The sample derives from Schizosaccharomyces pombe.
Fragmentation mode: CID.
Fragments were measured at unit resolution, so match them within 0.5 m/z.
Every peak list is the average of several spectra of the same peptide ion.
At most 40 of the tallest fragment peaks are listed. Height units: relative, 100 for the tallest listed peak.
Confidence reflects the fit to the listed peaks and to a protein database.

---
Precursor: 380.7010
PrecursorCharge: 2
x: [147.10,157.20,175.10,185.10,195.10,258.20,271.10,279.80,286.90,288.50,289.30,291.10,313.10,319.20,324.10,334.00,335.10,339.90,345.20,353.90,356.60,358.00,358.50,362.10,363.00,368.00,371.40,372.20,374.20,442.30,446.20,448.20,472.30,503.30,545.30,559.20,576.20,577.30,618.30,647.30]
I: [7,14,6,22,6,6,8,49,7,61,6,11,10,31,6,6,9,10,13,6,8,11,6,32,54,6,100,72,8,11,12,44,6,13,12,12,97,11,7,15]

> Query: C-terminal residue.
Arginine [R].

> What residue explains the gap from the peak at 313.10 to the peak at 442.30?
They sit 129.20 apart, and that matches glutamate (E) (residue mass 129.04).

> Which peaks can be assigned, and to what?
y(1) +R: 175.10
y(3) +GS: 319.20
y(4) +E: 448.20
y(5) +Q: 576.20
y(5)^2: 288.50
y(6) +A: 647.30
y(6)^2: 324.10
b(2) +LA: 185.10
b(3) +Q: 313.10
b(4) +E: 442.30
y(5)-NH3: 559.20
a(2): 157.20
p-H2O^2: 371.40
y(5) isotope: 577.30

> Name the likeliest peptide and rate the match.
LAQEGSR (almost certain)

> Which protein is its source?
RuvB-like helicase 1 (rvb1, Q9C0X6), residues 395 to 401.

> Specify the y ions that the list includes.
y1, y3, y4, y5 and y6.

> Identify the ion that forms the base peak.
m/z 371.40 represents p-H2O^2, namely the whole peptide after loss of water.